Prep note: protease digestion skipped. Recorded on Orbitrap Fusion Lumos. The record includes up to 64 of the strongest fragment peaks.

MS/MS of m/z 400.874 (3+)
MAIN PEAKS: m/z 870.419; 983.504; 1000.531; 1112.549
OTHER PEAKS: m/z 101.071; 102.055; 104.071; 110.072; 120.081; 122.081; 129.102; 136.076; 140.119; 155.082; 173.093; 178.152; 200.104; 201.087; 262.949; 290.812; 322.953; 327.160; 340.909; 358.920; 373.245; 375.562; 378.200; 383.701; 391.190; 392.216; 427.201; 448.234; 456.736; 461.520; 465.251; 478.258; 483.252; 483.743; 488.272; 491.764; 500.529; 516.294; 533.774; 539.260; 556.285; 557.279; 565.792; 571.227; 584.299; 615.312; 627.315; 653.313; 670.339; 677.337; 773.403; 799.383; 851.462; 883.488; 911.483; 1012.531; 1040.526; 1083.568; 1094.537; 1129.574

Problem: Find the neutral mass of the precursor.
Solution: 1199.600 Da, which is the difference m/z − 1.00728 multiplied by 3.

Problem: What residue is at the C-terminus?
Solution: Alanine (A)

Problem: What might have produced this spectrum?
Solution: AEQRNRDLQA
Reliability: almost certain, 98%

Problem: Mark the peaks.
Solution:
101.07  Q immonium
102.06  E immonium
173.09  a(2)
200.10  y(2)-H2O
201.09  b(2)
378.20  b(6)²⁺
427.20  b(7)-NH3²⁺
483.25  b(8)-H2O²⁺
483.74  b(8)-NH3²⁺
491.76  y(8)-H2O²⁺
556.29  b(9)²⁺
870.42  b(7)
983.50  b(8)
1000.53  y(8)
1094.54  b(9)-NH3
1112.55  y(9)-NH3
1129.57  y(9)